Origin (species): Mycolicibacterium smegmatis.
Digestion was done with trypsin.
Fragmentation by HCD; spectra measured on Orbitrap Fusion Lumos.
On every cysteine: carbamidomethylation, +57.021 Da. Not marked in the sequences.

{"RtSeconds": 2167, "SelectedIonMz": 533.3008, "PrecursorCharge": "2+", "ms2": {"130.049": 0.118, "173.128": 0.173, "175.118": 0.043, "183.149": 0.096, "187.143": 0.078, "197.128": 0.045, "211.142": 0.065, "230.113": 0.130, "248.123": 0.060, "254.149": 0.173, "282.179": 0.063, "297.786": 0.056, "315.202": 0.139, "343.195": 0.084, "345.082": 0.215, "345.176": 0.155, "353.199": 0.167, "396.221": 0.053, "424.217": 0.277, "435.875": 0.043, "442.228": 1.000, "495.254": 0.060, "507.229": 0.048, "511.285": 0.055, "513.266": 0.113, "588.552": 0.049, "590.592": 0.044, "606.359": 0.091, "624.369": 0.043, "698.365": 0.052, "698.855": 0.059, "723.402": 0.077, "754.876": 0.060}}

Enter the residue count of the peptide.
11 residues long.

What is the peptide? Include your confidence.
LTGAPIAPPTQ (0.99)

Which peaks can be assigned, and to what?
y1-NH3: 130.049
int PI-CO: 183.149
a2: 187.143
b2-H2O: 197.128
int PI: 211.142
y2-H2O: 230.113
y2: 248.123
b3-H2O: 254.149
int API: 282.179
a4: 315.202
b4: 343.195
y3: 345.176
y4-H2O: 424.217
y4: 442.228
y5-H2O: 495.254
y5: 513.266
b7-H2O: 606.359
b7: 624.369
y7: 723.402

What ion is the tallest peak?
m/z 442.228 is assigned as y4, that is, the last 4 residues (PPTQ), charge 1+.

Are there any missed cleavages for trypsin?
Zero missed sites.

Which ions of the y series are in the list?
y2, y3, y4, y5 and y7.